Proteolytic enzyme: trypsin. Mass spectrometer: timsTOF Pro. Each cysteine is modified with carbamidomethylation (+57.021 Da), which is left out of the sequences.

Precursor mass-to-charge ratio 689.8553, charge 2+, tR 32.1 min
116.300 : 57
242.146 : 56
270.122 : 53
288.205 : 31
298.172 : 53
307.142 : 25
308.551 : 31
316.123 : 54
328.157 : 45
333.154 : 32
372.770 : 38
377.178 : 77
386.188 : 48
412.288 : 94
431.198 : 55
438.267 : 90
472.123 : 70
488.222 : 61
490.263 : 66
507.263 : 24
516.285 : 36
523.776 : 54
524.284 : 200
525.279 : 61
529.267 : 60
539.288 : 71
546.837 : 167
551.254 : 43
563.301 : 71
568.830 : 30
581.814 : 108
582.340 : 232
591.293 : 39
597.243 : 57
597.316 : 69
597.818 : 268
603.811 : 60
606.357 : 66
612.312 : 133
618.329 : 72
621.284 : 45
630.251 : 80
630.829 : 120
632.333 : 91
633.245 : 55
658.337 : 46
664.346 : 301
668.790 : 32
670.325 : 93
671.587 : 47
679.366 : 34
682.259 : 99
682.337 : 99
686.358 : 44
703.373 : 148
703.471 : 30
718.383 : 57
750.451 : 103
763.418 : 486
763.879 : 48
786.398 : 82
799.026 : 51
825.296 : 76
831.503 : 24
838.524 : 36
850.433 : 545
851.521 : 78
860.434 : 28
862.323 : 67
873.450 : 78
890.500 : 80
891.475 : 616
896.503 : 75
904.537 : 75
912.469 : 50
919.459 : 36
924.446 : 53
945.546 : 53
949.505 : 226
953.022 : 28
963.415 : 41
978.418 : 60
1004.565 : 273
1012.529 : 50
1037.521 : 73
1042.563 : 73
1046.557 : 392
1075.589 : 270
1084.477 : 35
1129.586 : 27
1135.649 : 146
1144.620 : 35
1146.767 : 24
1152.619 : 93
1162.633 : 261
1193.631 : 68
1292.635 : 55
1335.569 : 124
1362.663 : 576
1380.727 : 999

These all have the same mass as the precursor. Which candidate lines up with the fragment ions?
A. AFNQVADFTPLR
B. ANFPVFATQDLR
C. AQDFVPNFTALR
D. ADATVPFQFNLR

Option B, ANFPVFATQDLR. Matched ions (b and y): 4 for A, 11 for B, 1 for C and 1 for D.

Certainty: firm
Interpreted peaks:
288.205: y2
632.333: y5
703.373: y6
850.433: y7
949.505: y8
1046.557: y9
523.776: y9^2
1193.631: y10
597.316: y10^2
333.154: b3
529.267: b5
686.358: y6-NH3
316.123: b3-NH3
658.337: b6-H2O